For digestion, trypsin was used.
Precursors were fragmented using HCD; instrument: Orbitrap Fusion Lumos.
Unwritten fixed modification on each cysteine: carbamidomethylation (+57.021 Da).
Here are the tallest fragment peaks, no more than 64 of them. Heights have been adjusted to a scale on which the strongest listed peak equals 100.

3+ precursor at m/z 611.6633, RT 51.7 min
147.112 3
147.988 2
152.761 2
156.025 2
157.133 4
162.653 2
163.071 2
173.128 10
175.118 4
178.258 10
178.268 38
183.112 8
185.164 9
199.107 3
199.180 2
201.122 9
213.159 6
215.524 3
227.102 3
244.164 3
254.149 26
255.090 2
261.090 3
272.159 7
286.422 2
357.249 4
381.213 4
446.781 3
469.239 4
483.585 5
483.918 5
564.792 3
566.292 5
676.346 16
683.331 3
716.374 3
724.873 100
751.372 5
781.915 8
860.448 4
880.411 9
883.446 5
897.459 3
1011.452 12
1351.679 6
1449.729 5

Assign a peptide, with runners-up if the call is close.
1) LSALPPEGGKPYLESFK	0.99

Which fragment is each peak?
| m/z | ion |
|---|---|
| 147.11 | y(1) |
| 381.21 | y(3) |
| 883.45 | y(7) |
| 1351.68 | y(12) |
| 676.35 | y(12)(2+) |
| 724.87 | y(13)(2+) |
| 860.45 | y(16)(2+) |
| 201.12 | b(2) |
| 272.16 | b(3) |
| 183.11 | b(2)-H2O |
| 254.15 | b(3)-H2O |
| 173.13 | a(2) |
| 244.16 | a(3) |
| 199.11 | internal PE-CO |
| 227.10 | internal PE |
| 469.24 | internal PEGGK |
| 566.29 | internal PPEGGK |

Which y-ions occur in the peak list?
y1, y3, y7, y12, y13 and y16.

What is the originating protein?
Reticulon (RTN4, A0A096N0R3, Papio anubis), residues 790 to 806.

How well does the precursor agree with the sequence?
The computed m/z is 611.6646; the error is therefore -2.1 ppm.

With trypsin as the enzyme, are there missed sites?
No missed sites.